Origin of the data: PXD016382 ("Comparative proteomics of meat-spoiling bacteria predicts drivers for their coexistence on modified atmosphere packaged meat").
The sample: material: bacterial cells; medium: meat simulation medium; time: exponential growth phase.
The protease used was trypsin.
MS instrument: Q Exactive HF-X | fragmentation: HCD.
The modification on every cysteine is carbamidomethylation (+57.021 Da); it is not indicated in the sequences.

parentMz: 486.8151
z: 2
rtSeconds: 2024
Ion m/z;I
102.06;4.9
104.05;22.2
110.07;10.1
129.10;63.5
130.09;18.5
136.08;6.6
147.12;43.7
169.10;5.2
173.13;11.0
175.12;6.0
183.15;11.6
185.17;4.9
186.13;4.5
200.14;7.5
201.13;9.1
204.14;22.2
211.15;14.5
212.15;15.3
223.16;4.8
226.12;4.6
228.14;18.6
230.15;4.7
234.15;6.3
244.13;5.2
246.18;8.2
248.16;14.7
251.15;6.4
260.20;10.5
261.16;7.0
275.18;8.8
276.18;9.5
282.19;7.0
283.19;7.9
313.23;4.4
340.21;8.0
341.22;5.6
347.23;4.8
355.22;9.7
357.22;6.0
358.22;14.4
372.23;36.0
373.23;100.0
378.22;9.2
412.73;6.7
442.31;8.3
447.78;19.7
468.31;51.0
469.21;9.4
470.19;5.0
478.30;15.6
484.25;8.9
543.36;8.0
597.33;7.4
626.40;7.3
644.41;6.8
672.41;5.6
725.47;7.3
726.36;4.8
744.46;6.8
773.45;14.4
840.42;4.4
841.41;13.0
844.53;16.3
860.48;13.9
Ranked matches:
* KGLEVVVTK, confident
Modifications: none
Chemical formula: C44H81N11O13
Precursor error: +14.5 ppm
Bond coverage: 5 of 8
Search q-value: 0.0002
Species: Brochothrix thermosphacta
Observed mass: 971.616 Da
Order not shown by the fragments: L3-V6
Fragment assignments:
- imm E, 102.06
- y1-H2O, 129.10
- y1-NH3, 130.09
- y1, 147.12
- b2-NH3, 169.10
- b2, 186.13
- y2-H2O, 230.15
- y2, 248.16
- b3-NH3, 282.19
- y3, 347.23
- precursor-NH3(2+), 478.30
- b6, 626.40
- b7, 725.47
- y8, 844.53